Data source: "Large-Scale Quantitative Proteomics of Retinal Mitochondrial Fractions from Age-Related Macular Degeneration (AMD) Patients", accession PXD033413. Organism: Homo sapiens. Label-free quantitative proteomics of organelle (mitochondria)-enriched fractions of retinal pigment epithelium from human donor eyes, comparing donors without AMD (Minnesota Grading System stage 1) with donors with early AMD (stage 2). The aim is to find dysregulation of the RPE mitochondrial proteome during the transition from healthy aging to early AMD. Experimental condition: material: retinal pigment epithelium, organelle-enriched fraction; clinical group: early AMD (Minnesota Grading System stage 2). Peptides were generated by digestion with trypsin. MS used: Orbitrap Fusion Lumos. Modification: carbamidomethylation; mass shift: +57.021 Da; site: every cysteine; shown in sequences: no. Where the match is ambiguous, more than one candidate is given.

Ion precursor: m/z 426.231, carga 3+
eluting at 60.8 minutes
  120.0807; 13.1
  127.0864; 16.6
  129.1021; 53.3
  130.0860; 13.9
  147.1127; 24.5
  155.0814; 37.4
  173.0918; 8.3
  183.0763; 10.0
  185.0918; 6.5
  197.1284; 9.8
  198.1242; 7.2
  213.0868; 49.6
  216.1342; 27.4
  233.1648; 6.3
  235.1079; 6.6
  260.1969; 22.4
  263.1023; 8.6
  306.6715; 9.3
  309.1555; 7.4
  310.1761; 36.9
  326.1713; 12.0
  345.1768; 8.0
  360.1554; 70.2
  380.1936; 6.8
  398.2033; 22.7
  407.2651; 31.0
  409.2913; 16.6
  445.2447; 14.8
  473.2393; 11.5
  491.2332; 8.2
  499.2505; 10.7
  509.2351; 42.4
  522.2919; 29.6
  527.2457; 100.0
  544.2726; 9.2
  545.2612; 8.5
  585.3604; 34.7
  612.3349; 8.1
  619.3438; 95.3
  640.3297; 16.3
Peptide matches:
* EASKEIPDFLK (confidence 99%)
Cleavages seen: 6 of 10; Source protein: Retinal-specific phospholipid-transporting ATPase ABCA4 (ABCA4, P78363); Position in protein: 1597-1607; Observed mass: 1275.671 Da; Order not fixed by the main ion series: E1-E5
Explained peaks:
147.1127 → y1
260.1969 → y2
407.2651 → y3
522.2919 → y4
619.3438 → y5
310.1761 → y5++
545.2612 → b5
129.1021 → y1-H2O
130.0860 → y1-NH3
183.0763 → b2-H2O
398.2033 → b4-H2O
527.2457 → b5-H2O
640.3297 → b6-H2O
173.0918 → a2
185.0918 → int PD-CO
198.1242 → int SK-H2O
213.0868 → int PD
216.1342 → int SK
235.1079 → int DF-CO
263.1023 → int DF
326.1713 → int IPD
345.1768 → int SKE
360.1554 → int PDF
473.2393 → int IPDF
120.0807 → F immonium